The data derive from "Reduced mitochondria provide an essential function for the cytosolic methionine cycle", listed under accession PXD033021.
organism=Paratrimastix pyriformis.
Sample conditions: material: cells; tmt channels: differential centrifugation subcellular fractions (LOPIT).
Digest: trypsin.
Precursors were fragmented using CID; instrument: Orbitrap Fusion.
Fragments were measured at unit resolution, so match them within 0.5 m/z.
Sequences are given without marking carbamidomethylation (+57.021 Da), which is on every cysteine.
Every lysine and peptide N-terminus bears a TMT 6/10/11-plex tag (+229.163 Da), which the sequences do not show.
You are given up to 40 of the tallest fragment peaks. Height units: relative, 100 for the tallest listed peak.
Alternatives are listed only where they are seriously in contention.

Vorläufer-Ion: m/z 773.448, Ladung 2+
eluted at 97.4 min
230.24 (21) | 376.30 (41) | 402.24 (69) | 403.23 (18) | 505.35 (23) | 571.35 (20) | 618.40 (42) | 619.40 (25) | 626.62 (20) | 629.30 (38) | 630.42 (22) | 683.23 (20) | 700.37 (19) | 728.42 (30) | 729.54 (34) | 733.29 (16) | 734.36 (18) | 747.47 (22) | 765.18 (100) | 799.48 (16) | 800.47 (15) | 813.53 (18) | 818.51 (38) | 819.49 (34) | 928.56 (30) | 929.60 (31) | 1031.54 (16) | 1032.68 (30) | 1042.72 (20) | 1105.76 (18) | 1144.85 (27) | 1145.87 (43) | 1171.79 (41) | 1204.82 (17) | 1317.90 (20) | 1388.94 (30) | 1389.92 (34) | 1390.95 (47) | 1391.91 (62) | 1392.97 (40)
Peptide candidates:
#1 GDINVAELEK 0.99
PTMs: only the fixed ones
Elemental formula: C62[13C]8H118N14[15N]2O22
Bonds covered: 8 of 9
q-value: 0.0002
Precursor neutral mass: 1544.881 Da
Peak labels:
230.24 (21) "?" | 376.30 (41) "y1" | 402.24 (69) "b2" | 403.23 (18) "b2 13C" | 505.35 (23) "y2" | 571.35 (20) "?" | 618.40 (42) "y3" | 619.40 (25) "?" | 626.62 (20) "?" | 629.30 (38) "b4" | 630.42 (22) "?" | 683.23 (20) "?" | 700.37 (19) "?" | 728.42 (30) "b5" | 729.54 (34) "?" | 733.29 (16) "?" | 734.36 (18) "?" | 747.47 (22) "y4" | 765.18 (100) "?" | 799.48 (16) "b6" | 800.47 (15) "?" | 813.53 (18) "?" | 818.51 (38) "y5" | 819.49 (34) "?" | 928.56 (30) "b7" | 929.60 (31) "?" | 1031.54 (16) "y7" | 1032.68 (30) "?" | 1042.72 (20) "?" | 1105.76 (18) "?" | 1144.85 (27) "y8" | 1145.87 (43) "?" | 1171.79 (41) "?" | 1204.82 (17) "?" | 1317.90 (20) "?" | 1388.94 (30) "?" | 1389.92 (34) "?" | 1390.95 (47) "?" | 1391.91 (62) "?" | 1392.97 (40) "?"